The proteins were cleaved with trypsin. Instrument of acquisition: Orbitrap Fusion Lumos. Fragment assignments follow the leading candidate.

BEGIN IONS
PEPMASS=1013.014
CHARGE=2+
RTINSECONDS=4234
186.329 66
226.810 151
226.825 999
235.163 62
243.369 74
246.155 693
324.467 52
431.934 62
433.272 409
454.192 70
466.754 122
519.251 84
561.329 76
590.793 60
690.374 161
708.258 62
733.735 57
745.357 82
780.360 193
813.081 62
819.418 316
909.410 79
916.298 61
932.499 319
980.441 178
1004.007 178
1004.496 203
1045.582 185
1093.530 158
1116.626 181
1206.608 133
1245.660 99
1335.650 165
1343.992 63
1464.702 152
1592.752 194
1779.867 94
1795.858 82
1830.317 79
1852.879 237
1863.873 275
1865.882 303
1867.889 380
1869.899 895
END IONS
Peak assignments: 246.155 [y_2], 519.251 [y_5], 780.360 [y_7], 909.410 [y_8], 980.441 [y_9], 1093.530 [y_10], 1206.608 [y_11], 1335.650 [y_12], 1464.702 [y_13], 1592.752 [y_14], 433.272 [b_1], 561.329 [b_2], 690.374 [b_3], 819.418 [b_4], 932.499 [b_5], 1045.582 [b_6], 1116.626 [b_7], 1245.660 [b_8], 1779.867 [b_13], 1004.007 [prec-H2O 2+], 1004.496 [prec-NH3 2+]
Best hit: (tmtpro)-QQEELLAEFNASDAR [99%]
PTMs: a TMTpro tag on the N-terminus
Bond coverage: 10 of 14
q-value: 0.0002
Neutral mass: 2024.013 Da
Residues the ladder does not order: F9-N10, A11-D13, A14-R15